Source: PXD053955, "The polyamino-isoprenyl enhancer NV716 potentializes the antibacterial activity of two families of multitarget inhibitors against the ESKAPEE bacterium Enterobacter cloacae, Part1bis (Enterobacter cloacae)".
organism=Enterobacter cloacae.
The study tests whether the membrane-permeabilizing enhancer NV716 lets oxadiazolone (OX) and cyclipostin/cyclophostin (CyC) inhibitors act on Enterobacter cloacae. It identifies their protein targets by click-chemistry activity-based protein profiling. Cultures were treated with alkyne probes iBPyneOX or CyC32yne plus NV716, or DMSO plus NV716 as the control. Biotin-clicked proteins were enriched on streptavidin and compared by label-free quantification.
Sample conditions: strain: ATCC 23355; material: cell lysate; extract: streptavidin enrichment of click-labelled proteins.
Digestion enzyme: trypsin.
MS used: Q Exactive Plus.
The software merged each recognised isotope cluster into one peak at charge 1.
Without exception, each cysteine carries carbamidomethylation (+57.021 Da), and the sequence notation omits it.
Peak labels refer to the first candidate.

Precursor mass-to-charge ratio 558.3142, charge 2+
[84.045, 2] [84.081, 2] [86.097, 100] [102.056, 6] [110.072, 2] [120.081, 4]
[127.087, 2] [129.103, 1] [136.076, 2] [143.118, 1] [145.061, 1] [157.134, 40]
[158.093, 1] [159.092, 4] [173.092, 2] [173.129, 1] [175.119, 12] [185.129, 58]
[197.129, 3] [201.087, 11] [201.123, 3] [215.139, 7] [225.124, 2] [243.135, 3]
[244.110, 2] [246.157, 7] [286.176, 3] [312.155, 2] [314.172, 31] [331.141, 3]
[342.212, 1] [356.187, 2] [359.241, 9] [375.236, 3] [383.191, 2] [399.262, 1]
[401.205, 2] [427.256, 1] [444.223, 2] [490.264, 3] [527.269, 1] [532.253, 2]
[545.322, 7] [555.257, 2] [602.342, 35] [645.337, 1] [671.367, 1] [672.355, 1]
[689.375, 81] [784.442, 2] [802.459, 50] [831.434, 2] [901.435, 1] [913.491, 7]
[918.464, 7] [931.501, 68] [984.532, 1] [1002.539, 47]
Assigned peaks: y1 = 175.119 | y2 = 246.157 | y3 = 359.241 | y4 = 545.322 | y5 = 602.342 | y6 = 689.375 | y7 = 802.459 | y8 = 931.501 | y9 = 1002.539 | b2 = 185.129 | b3 = 314.172 | b4 = 427.256 | y1-NH3 = 158.093 | y3-NH3 = 342.212 | y6-H2O = 671.367 | y7-H2O = 784.442 | y8-H2O = 913.491 | y9-H2O = 984.532 | a2 = 157.134 | a3 = 286.176 | a4 = 399.262 | int SG = 145.061 | int AE-CO = 173.092 | int LS-CO = 173.129 | int AE = 201.087 | int LS = 201.123 | int EL-CO = 215.139 | int EL-H2O = 225.124 | int EL = 243.135 | int GW = 244.110 | int SGW = 331.141 | int AELS = 401.205 | int LSGW = 444.223 | E-H2O immonium = 84.045 | L/I immonium = 86.097 | E immonium = 102.056 | W immonium = 159.092
First choice: IAELSGWIAR
How sure: 0.99
Also possible: none
Elemental formula: C51H82N14O14
Calculated monoisotopic mass: 1114.6135 Da
Precursor mass error: +0.3 ppm
Protein's organism: Enterobacter cloacae
Residues whose order the peaks leave open: none